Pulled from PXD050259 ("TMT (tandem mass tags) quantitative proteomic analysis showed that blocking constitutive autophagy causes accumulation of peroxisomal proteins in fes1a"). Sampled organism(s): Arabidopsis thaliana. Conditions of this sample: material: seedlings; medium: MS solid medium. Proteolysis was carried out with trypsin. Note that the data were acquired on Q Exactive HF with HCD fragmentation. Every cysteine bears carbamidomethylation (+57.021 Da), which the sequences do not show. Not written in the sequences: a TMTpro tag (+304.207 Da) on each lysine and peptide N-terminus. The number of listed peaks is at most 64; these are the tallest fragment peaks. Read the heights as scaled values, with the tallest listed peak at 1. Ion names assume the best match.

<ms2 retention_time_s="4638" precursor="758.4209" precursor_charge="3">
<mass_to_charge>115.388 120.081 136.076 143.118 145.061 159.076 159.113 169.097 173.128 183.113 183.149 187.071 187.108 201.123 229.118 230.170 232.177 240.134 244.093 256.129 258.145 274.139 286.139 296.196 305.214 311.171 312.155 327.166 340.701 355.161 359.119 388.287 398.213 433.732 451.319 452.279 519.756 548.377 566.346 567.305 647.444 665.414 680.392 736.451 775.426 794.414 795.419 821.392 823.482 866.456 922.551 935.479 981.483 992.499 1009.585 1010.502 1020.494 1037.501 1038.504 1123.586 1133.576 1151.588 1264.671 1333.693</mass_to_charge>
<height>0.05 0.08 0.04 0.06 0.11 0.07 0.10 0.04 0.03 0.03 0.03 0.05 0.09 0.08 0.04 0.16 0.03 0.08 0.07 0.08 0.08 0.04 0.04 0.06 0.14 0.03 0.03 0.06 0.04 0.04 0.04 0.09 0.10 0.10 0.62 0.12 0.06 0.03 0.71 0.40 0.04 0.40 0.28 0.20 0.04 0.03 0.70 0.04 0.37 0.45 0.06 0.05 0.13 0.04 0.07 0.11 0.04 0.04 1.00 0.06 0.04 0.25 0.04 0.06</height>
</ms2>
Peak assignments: 451.32: y(1) +K, 566.35: y(2) +D, 665.41: y(3) +V, 736.45: y(4) +A, 823.48: y(5) +S, 922.55: y(6) +V, 1009.59: y(7) +S, 452.28: b(1) +F, 567.31: b(2) +D, 680.39: b(3) +I, 795.42: b(4) +D, 866.46: b(5) +A, 981.48: b(6) +N[Deamidated], 1038.50: b(7) +G, 1151.59: b(8) +I, 1264.67: b(9) +L, 1020.49: b(7)-H2O, 1133.58: b(8)-H2O, 1333.69: b(10)-H2O, 1123.59: a(8), 159.08: SA internal, 159.11: SV-CO internal, 169.10: SV-H2O internal, 173.13: LS-CO internal, 183.11: LS-H2O internal, 187.07: DA internal, 187.11: SV internal, 201.12: LS internal, 229.12: DI internal, 240.13: VSA-H2O internal, 244.09: AN[Deamidated]G internal, 256.13: SVS-H2O internal, 258.15: VSA internal, 274.14: SVS internal, 286.14: N[Deamidated]GI internal, 359.12: DAN[Deamidated]G internal, 120.08: imm. F, 305.21: tag ion
Peptide: FDIDAN[Deamidated]GILSVSAVDK
Reliability: 99%
Alternatives: none close
Modifications: deamidation on N6 | Elemental formula: C89[13C]14H167N19[15N]4O33 | Monoisotopic mass: 2272.2448 Da | Matched intensity: 83% | Backbone bonds with an ion: 15 of 15 | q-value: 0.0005